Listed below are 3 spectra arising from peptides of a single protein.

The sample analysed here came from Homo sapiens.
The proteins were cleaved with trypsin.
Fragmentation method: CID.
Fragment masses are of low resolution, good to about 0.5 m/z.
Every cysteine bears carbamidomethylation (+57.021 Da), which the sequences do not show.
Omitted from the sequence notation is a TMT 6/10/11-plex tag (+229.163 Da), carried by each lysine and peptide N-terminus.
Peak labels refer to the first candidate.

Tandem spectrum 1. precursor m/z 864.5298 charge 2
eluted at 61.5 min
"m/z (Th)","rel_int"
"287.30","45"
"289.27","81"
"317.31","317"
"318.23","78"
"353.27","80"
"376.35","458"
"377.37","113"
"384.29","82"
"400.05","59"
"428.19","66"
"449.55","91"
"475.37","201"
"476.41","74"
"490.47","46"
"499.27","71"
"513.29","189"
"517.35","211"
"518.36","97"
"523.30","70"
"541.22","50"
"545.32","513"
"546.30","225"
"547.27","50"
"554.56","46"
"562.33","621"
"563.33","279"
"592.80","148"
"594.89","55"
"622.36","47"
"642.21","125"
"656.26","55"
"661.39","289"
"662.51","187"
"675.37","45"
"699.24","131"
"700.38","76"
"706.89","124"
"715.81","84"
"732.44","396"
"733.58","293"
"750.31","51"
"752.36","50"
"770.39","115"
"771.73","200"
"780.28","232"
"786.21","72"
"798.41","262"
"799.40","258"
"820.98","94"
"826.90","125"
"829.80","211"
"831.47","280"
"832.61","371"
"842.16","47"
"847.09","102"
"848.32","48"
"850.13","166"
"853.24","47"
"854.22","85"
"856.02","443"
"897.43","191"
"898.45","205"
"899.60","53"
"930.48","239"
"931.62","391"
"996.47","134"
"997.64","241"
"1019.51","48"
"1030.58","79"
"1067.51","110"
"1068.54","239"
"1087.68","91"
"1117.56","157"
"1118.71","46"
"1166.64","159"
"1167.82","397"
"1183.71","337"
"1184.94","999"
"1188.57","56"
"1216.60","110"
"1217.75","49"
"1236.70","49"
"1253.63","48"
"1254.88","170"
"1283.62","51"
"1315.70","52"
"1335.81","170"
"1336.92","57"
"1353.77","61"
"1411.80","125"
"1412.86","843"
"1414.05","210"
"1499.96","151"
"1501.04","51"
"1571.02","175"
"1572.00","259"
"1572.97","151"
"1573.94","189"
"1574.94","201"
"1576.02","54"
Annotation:
y1 +K: 376.35
y2 +V: 475.37
y3 +S: 562.33
y4 +V: 661.39
y5 +A: 732.44
y6 +V: 831.47
y7 +V: 930.48
y10 +PGV: 1183.71
y12 +PM: 1411.80
b1 +S: 317.31
b3 +PM: 545.32
b4 +P: 642.21
b5 +G: 699.24
b6 +V: 798.41
b7 +V: 897.43
b8 +V: 996.47
b9 +A: 1067.51
b10 +V: 1166.64
b11 +S: 1253.63
a1: 289.27
a3: 517.35
a6: 770.39
y1 iso1: 377.37
y2 iso1: 476.41
b3 iso1: 546.30
y3 iso1: 563.33
b5 iso1: 700.38
Best candidate: SPMPGVVVAVSVK, very high

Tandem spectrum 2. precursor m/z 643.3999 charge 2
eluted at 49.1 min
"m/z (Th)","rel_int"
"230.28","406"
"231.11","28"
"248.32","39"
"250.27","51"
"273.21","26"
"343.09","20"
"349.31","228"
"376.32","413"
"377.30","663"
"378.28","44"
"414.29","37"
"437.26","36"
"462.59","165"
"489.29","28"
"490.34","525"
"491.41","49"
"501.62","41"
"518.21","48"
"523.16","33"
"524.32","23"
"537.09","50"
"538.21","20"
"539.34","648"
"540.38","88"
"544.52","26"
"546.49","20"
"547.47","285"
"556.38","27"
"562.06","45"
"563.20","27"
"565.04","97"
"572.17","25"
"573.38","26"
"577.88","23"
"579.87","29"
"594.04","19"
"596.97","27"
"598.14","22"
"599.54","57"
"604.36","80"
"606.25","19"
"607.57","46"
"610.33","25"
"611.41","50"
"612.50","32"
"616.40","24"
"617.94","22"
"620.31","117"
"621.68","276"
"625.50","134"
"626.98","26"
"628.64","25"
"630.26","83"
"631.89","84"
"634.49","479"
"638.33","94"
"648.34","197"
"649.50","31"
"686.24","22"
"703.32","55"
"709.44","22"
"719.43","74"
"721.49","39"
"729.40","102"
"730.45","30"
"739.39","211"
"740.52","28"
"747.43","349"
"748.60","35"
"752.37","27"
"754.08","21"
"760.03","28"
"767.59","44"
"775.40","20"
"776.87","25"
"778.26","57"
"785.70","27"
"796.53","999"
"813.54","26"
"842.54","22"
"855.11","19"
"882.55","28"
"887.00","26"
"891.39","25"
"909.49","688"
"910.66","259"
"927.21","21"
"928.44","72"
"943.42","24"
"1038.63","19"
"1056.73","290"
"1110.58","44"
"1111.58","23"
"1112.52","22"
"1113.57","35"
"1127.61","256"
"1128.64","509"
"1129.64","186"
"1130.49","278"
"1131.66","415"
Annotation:
y1 +K: 376.32
y2 +Y: 539.34
y3 +V: 638.33
y4 +T: 739.39
y5 +G: 796.53
y6 +L: 909.49
b1 +F: 377.30
b2 +L: 490.34
b3 +G: 547.47
b4 +T: 648.34
b5 +V: 747.43
y4-H2O: 721.49
b5-H2O: 729.40
a1: 349.31
a5: 719.43
a6: 882.55
precursor-H2O++: 634.49
b1 iso1: 378.28
b2 iso1: 491.41
y2 iso1: 540.38
b4 iso1: 649.50
b5-H2O iso1: 730.45
y4 iso1: 740.52
b5 iso1: 748.60
y6 iso1: 910.66
Best candidate: FLGTVYK, very high

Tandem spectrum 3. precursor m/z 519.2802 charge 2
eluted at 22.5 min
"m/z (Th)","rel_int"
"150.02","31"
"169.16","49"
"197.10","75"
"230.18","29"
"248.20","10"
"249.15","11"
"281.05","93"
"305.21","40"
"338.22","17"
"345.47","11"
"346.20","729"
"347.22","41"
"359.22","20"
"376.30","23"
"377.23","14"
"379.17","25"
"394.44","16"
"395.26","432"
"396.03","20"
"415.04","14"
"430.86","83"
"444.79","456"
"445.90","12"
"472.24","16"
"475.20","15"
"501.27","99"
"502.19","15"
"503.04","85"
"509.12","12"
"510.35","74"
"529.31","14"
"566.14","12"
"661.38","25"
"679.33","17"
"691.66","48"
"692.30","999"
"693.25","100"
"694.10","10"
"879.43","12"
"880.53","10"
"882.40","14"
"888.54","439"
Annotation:
y1 +M: 150.02
y2 +V: 249.15
y3 +P: 346.20
b4: 692.30
b6 +PV: 888.54
y6-H2O: 661.38
a3: 501.27
precursor-H2O++: 510.35
b4 iso1: 693.25
Best candidate: EIGYPVM, very high

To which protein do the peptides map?
Propionyl-CoA carboxylase alpha chain, mitochondrial (PCCA, P05165).

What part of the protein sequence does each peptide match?
EIGYPVM (211-217), FLGTVYK (629-635), SPMPGVVVAVSVK (664-676).

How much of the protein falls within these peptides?
Of the 728 residues in the protein, the peptides cover 27, or 4%.